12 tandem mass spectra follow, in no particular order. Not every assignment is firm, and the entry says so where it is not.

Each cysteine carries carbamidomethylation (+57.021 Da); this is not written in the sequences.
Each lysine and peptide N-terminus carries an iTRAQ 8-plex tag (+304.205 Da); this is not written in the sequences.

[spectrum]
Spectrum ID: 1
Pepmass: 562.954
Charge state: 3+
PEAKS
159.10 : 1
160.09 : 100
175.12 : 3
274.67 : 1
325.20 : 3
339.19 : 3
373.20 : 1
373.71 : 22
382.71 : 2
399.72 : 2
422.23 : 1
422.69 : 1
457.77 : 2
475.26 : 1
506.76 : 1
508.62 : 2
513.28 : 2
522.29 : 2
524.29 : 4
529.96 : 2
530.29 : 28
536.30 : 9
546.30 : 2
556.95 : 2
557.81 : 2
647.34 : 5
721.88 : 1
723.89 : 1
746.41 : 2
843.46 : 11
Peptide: SRES[+79.9663]PVTAVSNR (0.98)
Elemental formula: C59[13C]7H116N22[15N]O26P
Explained intensity: 39%
Bond coverage: 8 of 11
Precursor neutral mass: 1685.840 Da
Residues whose order the peaks leave open: S1-R2, V9-N11
Explained peaks: 530.29 = precursor-98^3+, 373.71 = y7^2+, 843.46 = y8, 647.34 = y6, 175.12 = y1, 339.19 = b3^2+, 546.30 = y5, 746.41 = y7, 556.95 = precursor-18^3+, 557.81 = b8-98^2+, 522.29 = b7-98^2+, 422.69 = b4^2+, 475.26 = y4, 422.23 = y8^2+, 274.67 = b2^2+

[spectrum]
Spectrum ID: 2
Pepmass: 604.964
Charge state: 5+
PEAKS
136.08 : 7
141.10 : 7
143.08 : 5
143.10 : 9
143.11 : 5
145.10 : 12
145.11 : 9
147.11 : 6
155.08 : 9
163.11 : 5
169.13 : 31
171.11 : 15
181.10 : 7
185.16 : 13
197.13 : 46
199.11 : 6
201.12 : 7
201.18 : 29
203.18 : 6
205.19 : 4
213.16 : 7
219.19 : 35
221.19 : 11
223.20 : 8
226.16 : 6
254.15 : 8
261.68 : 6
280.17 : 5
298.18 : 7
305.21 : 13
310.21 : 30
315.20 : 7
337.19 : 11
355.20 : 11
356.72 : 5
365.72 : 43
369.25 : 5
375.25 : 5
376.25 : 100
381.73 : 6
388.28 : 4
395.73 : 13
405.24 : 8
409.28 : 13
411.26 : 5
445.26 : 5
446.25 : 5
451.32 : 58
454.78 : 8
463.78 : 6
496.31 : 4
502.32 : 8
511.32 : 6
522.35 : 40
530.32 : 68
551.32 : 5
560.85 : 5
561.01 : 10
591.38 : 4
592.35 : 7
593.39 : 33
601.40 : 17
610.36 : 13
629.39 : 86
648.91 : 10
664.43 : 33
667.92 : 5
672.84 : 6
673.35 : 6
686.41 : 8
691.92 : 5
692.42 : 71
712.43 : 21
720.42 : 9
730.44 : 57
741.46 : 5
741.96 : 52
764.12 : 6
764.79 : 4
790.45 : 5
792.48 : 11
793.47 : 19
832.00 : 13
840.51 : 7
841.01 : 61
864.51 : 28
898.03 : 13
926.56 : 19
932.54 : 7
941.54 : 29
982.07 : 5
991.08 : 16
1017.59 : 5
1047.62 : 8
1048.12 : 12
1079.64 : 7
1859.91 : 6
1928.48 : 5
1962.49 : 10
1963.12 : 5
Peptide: APGVTPVIVSNPTVSKAEAAAK via the M+1 peak (0.99)
Elemental formula: C114[13C]21H231N34[15N]3O39
Explained intensity: 75%
Bond coverage: 19 of 21
Precursor neutral mass: 3019.784 Da (M+1 peak)
Residues whose order the peaks leave open: P2-G3, P6-V7
Explained peaks: 376.25 = b1, 629.39 = b4, 692.42 = y8^2+, 530.32 = b3, 841.01 = y11^2+, 451.32 = y1, 730.44 = b5, 741.96 = y9^2+, 197.13 = int PV, 522.35 = y2, 593.39 = y3, 664.43 = y4, 169.13 = int PV-28, 310.21 = int PVI, 941.54 = y13^2+, 864.51 = y6, 712.43 = b5-18, 926.56 = b7, 793.47 = y5, 601.40 = a4, 991.08 = y14^2+, 171.11 = int TP-28, 898.03 = y12^2+, 305.21 = tag ion, 185.16 = int VI-28, 832.00 = y11-18^2+, 610.36 = int PVIVSN, 409.28 = int PVIV, 1048.12 = y15^2+ isotope, 792.48 = y10^2+, 355.20 = int PGVT, 648.91 = y7^2+, 561.01 = y11^3+, 155.08 = int PG, 720.42 = int SKAE, 1047.62 = y15^2+, 502.32 = a3, 254.15 = int PGV, 298.18 = int VTP, 213.16 = int VI, 201.12 = int VT, 932.54 = y13-18^2+, 181.10 = int TP-18, 199.11 = int TP, 261.68 = y2^2+, 764.12 = y17^3+, 551.32 = int PGVTPV, 411.26 = int TPVI, 280.17 = int VTP-18, 1963.12 = y14-18, 143.08 = int AA, 982.07 = y14-18^2+, 496.31 = int PVIVS, 591.38 = int SKA

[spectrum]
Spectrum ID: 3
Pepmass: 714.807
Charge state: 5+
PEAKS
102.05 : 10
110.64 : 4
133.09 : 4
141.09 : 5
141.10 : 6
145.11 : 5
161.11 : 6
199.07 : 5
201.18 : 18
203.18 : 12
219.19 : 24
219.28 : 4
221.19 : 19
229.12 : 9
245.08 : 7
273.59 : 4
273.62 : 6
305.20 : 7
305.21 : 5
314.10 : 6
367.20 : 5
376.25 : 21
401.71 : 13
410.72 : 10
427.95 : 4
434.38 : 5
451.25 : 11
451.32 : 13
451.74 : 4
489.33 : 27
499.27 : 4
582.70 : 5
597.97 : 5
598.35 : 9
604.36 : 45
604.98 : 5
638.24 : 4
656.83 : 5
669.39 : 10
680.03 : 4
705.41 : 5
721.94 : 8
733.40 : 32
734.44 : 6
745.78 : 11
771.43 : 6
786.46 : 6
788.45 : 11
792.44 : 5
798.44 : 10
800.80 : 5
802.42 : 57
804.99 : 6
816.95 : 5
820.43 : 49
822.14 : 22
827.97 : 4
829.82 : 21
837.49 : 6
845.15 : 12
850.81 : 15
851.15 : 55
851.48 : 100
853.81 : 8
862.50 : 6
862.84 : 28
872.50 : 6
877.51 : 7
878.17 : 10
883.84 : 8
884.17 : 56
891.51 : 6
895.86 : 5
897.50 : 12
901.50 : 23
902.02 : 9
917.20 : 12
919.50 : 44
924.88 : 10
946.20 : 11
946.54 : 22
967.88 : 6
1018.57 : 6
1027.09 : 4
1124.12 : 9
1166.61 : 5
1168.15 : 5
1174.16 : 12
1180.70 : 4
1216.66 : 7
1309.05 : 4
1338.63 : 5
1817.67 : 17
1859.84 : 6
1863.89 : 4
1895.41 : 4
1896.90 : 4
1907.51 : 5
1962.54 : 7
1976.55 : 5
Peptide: ALDESVVSTEKETEKIVEAM[+15.9949]K via the M+1 peak (0.99)
Elemental formula: C127[13C]28H266N36[15N]4O51S
Explained intensity: 56%
Bond coverage: 16 of 20
Precursor neutral mass: 3568.999 Da (M+1 peak)
Residues whose order the peaks leave open: E10-E14
Explained peaks: 851.48 = y14^3+ isotope, 802.42 = b5-18, 884.17 = y15^3+, 851.15 = y14^3+, 820.43 = b5, 604.36 = b3, 919.50 = b6, 733.40 = b4, 489.33 = b2, 946.54 = y17^3+ isotope, 822.14 = y13^3+, 376.25 = b1, 451.32 = y1, 917.20 = y16^3+, 897.50 = y5, 788.45 = y12^3+, 946.20 = y17^3+, 798.44 = y4, 669.39 = y3, 102.05 = imm. E, 229.12 = int LD, 598.35 = y2, 853.81 = b15^3+, 721.94 = y7^2+, 245.08 = int DE, 891.51 = b16^3+, 1018.57 = b7, 792.44 = a5, 305.21 = tag ion, 705.41 = a4

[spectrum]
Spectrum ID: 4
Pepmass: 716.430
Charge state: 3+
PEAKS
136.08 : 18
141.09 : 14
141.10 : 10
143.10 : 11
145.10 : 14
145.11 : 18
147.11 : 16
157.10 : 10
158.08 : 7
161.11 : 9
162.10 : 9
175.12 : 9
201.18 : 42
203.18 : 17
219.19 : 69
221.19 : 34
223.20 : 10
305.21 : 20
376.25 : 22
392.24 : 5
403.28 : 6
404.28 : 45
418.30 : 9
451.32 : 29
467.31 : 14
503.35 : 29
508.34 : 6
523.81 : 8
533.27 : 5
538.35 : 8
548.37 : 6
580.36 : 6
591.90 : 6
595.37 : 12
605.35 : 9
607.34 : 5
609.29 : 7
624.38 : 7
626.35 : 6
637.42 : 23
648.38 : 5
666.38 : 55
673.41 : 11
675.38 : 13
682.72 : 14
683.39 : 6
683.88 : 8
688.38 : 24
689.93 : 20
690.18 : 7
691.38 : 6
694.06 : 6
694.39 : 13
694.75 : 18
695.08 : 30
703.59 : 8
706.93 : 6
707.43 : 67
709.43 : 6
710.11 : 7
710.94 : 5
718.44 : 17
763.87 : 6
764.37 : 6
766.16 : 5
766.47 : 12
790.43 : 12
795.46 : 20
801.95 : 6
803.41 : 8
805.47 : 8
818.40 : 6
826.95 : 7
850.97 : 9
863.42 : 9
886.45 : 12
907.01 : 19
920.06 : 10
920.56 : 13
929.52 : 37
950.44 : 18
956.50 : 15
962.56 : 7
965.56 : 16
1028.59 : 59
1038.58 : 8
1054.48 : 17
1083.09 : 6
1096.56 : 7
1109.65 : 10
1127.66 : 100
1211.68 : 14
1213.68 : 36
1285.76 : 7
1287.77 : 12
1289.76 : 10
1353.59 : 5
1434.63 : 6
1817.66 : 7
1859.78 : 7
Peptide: unassigned
Precursor neutral mass: 2146.268 Da

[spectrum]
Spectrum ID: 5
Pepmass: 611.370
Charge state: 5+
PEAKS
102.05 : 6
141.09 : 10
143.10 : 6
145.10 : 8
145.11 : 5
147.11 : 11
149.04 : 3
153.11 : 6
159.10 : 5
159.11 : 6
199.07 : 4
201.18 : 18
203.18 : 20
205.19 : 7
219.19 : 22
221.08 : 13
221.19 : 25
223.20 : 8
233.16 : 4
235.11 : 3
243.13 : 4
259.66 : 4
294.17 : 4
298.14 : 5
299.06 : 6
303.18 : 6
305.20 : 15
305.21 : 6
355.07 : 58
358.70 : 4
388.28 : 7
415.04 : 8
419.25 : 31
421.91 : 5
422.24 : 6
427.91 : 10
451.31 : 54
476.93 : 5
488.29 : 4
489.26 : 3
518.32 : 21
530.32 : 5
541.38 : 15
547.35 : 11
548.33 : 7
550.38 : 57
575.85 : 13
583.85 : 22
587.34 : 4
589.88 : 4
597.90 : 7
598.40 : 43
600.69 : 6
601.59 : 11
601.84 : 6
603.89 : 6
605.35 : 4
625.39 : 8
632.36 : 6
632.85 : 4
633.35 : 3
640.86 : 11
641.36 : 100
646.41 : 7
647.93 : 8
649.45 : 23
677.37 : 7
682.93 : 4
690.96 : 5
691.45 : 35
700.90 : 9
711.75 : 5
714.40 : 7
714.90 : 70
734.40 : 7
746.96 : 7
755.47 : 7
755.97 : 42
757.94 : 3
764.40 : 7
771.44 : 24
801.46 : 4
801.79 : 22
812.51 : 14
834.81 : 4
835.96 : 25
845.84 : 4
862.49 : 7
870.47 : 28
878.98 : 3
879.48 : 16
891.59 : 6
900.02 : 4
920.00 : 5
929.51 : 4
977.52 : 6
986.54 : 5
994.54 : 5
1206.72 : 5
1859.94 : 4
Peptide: NVSEKDFLESVNKVVK via the M+1 peak (0.99)
Elemental formula: C109[13C]28H231N33[15N]4O39
Explained intensity: 61%
Bond coverage: 15 of 15
Precursor neutral mass: 3051.814 Da (M+1 peak)
Residues whose order the peaks leave open: none
Explained peaks: 641.36 = b6^2+, 714.90 = b7^2+, 550.38 = y2, 451.31 = y1, 598.40 = y5^2+, 755.97 = y8^2+, 691.45 = y7^2+, 419.25 = b1, 870.47 = b10-18^2+, 835.96 = b9^2+, 771.44 = b8^2+, 649.45 = y3, 583.85 = b5^2+, 801.79 = b13^3+, 518.32 = b2, 879.48 = b10^2+, 541.38 = y4^2+, 812.51 = y9^2+, 547.35 = int NK, 647.93 = y6^2+, 677.37 = int EKD, 734.40 = b4, 646.41 = int VNK, 548.33 = int KD, 746.96 = y8-18^2+, 764.40 = int SEKD, 305.21 = tag ion, 102.05 = imm. E, 977.52 = b12-17^2+, 632.36 = b6-18^2+, 920.00 = b11-18^2+, 632.85 = b6-17^2+, 605.35 = b3, 682.93 = y7-17^2+, 834.81 = b14^3+, 589.88 = y5-17^2+, 587.34 = b3-18, 243.13 = int LE, 633.35 = b6-17^2+ isotope

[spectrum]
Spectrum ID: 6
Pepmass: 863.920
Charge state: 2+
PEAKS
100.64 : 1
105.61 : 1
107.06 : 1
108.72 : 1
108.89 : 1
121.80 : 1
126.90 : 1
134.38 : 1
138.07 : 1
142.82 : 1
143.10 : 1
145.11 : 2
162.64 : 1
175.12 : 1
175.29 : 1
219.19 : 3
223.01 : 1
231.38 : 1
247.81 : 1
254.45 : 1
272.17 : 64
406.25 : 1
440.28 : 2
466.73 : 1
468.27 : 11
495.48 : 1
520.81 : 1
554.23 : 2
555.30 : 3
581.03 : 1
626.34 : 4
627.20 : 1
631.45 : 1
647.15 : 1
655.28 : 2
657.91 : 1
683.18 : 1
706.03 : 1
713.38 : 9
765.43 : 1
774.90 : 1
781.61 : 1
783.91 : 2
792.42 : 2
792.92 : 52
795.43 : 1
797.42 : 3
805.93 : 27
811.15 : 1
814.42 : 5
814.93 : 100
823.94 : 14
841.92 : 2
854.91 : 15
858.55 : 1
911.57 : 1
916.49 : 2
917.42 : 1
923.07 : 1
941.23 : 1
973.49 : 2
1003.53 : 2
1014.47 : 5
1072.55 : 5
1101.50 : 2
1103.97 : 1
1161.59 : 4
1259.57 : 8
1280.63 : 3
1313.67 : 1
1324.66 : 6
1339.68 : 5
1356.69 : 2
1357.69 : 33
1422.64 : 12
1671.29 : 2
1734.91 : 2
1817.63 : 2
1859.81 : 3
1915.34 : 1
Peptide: YSASPYVTTT[+79.9663]PR (0.90) or YSASPYVTT[+79.9663]TPR (0.05)
Positional isomers that this scan does not fully resolve.
Elemental formula: C67[13C]7H116N18[15N]O26P
Explained intensity: 59%
Bond coverage: 10 of 11
Precursor neutral mass: 1725.825 Da
Residues whose order the peaks leave open: T9-T10
Explained peaks under the best match: 814.93 = precursor-98^2+, 272.17 = y2, 1357.69 = b10-98, 854.91 = precursor-18^2+, 468.27 = b1, 713.38 = b4, 1259.57 = y11, 1014.47 = y8, 1072.55 = b7, 626.34 = b3, 1161.59 = y11-98, 555.30 = b2, 792.42 = b5-18, 1101.50 = y9, 973.49 = b6, 655.28 = y5, 554.23 = y4, 916.49 = y8-98, 1003.53 = y9-98, 440.28 = a1, 175.12 = y1, 917.42 = y7

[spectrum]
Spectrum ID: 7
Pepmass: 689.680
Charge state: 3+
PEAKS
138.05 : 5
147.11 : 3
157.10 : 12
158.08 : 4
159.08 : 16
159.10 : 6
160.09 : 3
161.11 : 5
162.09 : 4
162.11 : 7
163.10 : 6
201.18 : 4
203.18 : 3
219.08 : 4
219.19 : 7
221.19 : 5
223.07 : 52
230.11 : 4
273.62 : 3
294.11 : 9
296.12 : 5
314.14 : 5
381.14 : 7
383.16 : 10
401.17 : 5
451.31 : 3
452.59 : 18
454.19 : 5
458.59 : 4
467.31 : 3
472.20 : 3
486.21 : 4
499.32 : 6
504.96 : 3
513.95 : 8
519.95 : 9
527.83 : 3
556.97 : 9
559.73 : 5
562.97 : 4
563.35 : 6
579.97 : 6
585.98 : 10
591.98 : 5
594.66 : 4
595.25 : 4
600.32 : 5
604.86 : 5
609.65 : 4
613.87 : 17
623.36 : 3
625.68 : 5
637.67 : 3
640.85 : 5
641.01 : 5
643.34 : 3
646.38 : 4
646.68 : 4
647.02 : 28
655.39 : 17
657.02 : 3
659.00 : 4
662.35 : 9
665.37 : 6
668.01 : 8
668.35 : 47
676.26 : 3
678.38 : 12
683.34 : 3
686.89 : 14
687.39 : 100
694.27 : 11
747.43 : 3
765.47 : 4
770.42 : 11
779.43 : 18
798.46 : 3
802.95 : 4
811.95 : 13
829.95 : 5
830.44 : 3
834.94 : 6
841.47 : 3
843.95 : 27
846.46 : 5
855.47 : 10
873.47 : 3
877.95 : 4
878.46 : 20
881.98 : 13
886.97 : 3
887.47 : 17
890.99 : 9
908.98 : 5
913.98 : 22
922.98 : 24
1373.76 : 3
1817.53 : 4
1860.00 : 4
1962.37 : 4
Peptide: KM[+15.9949]LGATM[+15.9949]PSESAM[+15.9949]G (0.99)
Elemental formula: C71[13C]14H147N21[15N]2O29S3
Explained intensity: 52%
Bond coverage: 9 of 13
Precursor neutral mass: 2066.018 Da
Residues whose order the peaks leave open: K1-L3, P8-S9, M13-G14
Explained peaks: 687.39 = b7^2+, 223.07 = y2, 668.35 = precursor-64^3+, 843.95 = b10^2+, 922.98 = b12^2+, 913.98 = b12-18^2+, 878.46 = b11-18^2+, 779.43 = b9^2+, 613.87 = b6^2+, 887.47 = b11^2+, 159.08 = y2-64, 678.38 = b7-18^2+, 694.27 = y7, 770.42 = b9-18^2+, 294.11 = y3, 381.14 = y4, 834.94 = b10-18^2+, 563.35 = b5^2+, 499.32 = b3^2+, 296.12 = int PSE-18, 401.17 = int PSES, 604.86 = b6-18^2+, 314.14 = int PSE, 230.11 = y3-64, 219.08 = int AM[+15.9949], 527.83 = b4^2+, 1373.76 = b7, 676.26 = y7-18, 472.20 = int PSESA

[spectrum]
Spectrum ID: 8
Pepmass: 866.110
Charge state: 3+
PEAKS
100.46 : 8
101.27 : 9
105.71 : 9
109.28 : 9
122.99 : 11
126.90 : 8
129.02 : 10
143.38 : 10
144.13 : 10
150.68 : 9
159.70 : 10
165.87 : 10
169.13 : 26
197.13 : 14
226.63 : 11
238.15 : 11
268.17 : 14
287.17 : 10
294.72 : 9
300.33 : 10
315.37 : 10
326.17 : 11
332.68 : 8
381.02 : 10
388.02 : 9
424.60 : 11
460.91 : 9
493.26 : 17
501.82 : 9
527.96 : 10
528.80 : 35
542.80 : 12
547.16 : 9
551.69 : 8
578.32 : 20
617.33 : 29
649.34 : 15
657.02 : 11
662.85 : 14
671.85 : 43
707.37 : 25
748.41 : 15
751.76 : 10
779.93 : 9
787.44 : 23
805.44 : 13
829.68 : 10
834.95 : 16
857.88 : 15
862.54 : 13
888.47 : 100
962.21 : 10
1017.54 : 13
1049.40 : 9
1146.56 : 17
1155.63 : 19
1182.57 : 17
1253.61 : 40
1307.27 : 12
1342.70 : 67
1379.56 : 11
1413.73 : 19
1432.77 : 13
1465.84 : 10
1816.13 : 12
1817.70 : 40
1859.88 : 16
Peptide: no confident match
Precursor neutral mass: 2595.308 Da

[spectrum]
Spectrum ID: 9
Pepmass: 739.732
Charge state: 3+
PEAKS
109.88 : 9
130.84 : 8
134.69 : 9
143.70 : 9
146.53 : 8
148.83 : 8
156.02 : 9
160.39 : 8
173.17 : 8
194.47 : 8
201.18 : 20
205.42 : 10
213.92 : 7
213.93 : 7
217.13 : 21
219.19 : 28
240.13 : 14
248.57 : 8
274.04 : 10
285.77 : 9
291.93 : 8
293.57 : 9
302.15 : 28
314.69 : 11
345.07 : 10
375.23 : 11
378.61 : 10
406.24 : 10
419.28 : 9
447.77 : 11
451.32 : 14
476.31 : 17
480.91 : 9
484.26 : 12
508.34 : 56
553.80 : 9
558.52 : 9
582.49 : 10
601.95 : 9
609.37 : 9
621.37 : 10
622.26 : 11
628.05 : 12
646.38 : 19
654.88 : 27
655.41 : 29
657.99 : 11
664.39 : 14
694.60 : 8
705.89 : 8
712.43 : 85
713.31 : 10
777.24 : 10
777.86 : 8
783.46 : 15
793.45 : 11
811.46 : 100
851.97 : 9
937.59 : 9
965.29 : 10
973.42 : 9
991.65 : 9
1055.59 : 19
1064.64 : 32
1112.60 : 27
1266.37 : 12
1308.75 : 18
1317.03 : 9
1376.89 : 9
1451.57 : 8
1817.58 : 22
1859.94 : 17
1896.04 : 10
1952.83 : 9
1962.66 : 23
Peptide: unassigned
Precursor neutral mass: 2216.174 Da

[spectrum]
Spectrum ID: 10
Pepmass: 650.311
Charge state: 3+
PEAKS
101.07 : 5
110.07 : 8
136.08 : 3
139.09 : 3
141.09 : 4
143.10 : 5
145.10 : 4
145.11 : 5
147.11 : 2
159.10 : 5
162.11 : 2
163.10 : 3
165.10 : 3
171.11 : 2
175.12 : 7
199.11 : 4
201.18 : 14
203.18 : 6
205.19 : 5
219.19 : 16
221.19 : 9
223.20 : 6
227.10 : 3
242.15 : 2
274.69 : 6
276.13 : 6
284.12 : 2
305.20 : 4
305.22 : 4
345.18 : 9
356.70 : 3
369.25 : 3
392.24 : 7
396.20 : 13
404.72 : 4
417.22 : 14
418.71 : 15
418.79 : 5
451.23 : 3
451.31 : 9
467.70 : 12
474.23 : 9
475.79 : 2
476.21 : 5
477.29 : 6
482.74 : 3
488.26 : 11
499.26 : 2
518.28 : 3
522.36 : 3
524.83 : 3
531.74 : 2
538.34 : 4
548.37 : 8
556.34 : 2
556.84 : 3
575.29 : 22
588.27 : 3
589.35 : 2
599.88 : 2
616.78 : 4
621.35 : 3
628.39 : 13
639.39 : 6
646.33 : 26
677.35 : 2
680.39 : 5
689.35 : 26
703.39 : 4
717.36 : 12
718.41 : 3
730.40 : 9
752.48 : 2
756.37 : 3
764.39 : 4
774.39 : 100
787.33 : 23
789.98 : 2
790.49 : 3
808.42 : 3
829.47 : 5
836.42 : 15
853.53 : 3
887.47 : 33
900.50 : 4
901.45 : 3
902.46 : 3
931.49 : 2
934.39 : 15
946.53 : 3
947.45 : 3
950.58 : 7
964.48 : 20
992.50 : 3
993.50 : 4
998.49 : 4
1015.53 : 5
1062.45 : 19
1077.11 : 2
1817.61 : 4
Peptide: SGS[+79.9663]GNFQIGAASAGGQR (0.90) or S[+79.9663]GSGNFQIGAASAGGQR (0.05)
Positional isomers that this scan does not fully resolve.
Elemental formula: C70[13C]7H126N26[15N]O30P
Explained intensity: 51%
Bond coverage: 10 of 16
Precursor neutral mass: 1947.911 Da
Residues whose order the peaks leave open: S1-N5, G14-Q16
Explained peaks under the best match: 774.39 = y9, 887.47 = y10, 646.33 = y7, 689.35 = b5-98, 787.33 = b5, 575.29 = y6, 964.48 = b7-98, 1062.45 = b7, 934.39 = b6, 836.42 = b6-98, 417.22 = y4, 717.36 = y8, 488.26 = y5, 175.12 = y1, 276.13 = int FQ, 101.07 = imm. Q, 1015.53 = y11, 305.22 = tag ion, 756.37 = y9-18, 518.28 = b3-98, 588.27 = a3, 171.11 = int IG, 499.26 = y11-18^2+, 242.15 = int QI

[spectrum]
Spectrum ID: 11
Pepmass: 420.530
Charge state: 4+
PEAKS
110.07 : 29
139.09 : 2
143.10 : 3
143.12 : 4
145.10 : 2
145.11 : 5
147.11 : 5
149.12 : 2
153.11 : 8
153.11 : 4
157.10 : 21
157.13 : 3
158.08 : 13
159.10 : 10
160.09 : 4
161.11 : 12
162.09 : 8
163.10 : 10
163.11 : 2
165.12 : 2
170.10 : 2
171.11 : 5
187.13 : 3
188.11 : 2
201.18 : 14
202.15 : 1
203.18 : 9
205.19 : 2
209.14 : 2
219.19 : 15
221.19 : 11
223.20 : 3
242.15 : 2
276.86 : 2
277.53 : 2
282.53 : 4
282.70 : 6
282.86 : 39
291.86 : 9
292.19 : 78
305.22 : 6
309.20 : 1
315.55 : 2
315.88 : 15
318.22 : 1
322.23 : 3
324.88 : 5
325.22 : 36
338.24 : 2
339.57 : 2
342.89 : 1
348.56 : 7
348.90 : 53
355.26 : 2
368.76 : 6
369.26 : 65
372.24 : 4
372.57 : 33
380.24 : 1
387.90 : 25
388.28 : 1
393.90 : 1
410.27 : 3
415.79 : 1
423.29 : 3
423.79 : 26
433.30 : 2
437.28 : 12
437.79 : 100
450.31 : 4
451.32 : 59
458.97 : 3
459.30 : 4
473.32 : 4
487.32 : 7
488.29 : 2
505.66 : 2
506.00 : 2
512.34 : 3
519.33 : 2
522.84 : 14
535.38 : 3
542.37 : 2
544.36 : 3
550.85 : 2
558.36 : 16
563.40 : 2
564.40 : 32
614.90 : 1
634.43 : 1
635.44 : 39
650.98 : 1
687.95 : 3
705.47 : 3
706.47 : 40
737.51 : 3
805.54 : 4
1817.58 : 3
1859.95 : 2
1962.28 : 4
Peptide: KHVAALK (0.95)
Elemental formula: C56[13C]21H135N20[15N]3O17
Explained intensity: 61%
Bond coverage: 6 of 6
Precursor neutral mass: 1678.091 Da
Residues whose order the peaks leave open: none
Explained peaks: 437.79 = b2^2+, 292.19 = b2^3+, 369.26 = b1^2+, 451.32 = y1, 348.90 = b4^3+, 706.47 = y4, 635.44 = y3, 325.22 = b3^3+, 372.57 = b5^3+, 564.40 = y2, 110.07 = imm. H, 558.36 = b5^2+, 522.84 = b4^2+, 487.32 = b3^2+, 282.70 = y2^2+, 305.22 = tag ion, 171.11 = int VA, 143.12 = int VA-28, 805.54 = y5, 410.27 = b6^3+, 737.51 = b1, 242.15 = int VAA, 433.30 = y1-18, 318.22 = y3^2+, 614.90 = b6^2+

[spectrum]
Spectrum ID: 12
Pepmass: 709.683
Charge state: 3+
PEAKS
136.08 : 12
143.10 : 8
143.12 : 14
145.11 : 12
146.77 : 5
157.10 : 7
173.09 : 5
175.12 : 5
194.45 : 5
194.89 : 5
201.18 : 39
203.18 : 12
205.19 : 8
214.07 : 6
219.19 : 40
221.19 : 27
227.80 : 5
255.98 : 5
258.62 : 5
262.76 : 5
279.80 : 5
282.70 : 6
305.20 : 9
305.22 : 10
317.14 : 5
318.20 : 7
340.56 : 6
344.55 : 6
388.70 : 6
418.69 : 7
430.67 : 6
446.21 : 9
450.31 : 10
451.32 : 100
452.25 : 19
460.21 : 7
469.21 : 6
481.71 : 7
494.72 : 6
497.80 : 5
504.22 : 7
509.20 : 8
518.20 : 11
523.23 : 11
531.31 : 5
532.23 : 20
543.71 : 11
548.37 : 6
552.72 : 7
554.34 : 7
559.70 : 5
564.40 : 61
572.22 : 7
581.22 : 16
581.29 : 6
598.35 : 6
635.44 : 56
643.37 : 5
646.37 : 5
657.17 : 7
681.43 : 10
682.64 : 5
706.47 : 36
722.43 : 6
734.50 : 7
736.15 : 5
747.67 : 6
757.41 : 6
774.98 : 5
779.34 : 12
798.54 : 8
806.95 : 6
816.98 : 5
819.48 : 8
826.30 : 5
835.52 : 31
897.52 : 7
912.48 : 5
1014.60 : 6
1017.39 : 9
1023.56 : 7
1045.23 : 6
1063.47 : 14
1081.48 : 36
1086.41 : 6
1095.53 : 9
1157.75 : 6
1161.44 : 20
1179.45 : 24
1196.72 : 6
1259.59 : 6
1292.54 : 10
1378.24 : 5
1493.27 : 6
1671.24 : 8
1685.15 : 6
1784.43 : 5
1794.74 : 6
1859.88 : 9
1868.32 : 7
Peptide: M[+15.9949]ES[+79.9663]EGTSGIEAALK (0.98)
Elemental formula: C72[13C]14H148N21[15N]2O34PS
Explained intensity: 39%
Bond coverage: 8 of 13
Precursor neutral mass: 2126.027 Da
Residues whose order the peaks leave open: S3-G8
Explained peaks: 451.32 = y1, 564.40 = y2, 635.44 = y3, 1081.48 = b8-98, 706.47 = y4, 835.52 = y5, 1179.45 = b8, 1161.44 = b8-18, 452.25 = b1, 779.34 = b4-98, 305.22 = tag ion, 1292.54 = b9, 1017.39 = b6-18, 282.70 = y2^2+, 581.29 = b2

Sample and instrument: Sample species: Phaeodactylum tricornutum. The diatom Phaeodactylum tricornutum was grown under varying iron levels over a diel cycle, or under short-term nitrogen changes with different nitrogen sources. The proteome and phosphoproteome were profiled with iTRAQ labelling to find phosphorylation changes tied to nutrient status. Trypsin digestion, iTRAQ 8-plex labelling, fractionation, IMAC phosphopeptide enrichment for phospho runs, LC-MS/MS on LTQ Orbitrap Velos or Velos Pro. Spectrometer: LTQ Orbitrap Velos.